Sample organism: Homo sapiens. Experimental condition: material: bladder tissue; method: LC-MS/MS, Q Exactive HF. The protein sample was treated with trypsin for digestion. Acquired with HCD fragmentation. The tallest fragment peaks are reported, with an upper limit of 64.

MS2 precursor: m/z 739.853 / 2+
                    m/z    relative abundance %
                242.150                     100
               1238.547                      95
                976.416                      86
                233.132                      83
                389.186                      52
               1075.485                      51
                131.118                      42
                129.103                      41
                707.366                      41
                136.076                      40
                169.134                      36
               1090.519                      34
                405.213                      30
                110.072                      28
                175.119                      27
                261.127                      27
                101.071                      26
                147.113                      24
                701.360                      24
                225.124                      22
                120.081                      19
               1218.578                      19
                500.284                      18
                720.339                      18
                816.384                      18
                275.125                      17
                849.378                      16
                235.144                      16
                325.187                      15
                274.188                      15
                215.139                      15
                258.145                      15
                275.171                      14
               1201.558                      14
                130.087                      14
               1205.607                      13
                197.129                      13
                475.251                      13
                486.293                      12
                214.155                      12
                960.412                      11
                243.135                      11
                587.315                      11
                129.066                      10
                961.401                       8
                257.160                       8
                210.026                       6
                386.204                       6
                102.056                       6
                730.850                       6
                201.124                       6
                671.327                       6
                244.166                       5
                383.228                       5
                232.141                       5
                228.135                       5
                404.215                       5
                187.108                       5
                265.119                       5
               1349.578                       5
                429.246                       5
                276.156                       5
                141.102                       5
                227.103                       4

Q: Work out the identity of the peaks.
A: a2 233.132 | b3 389.186 | b9 1075.485 | y1-18 129.103 | y9 1090.519 | b2 261.127 | imm(Q) 101.071 | y1 147.113 | y10 1218.578 | y6 720.339 | y7 849.378 | b3-64 325.187 | y2-17 258.145 | y2 275.171 | y10-17 1201.558 | y1-17 130.087 | b2-64 197.129 | y4 475.251 | y8-17 960.412 | y2-18 257.160 | y3-18 386.204 | imm(E) 102.056 | p-18^2 730.850 | y3 404.215

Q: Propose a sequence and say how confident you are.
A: M[+15.9949]IQIQENMAEQK, 99%
Probably mixed in: LQYVC[+57.0215]DNSPEVR/2 at m/z 740.35, with y1 175.119 | b2 242.150 | y2 274.188 | b3 405.213 | y4 500.284 | y5 587.315 | y6 701.360 | y7 816.384 | y8 976.416 | y10 1238.547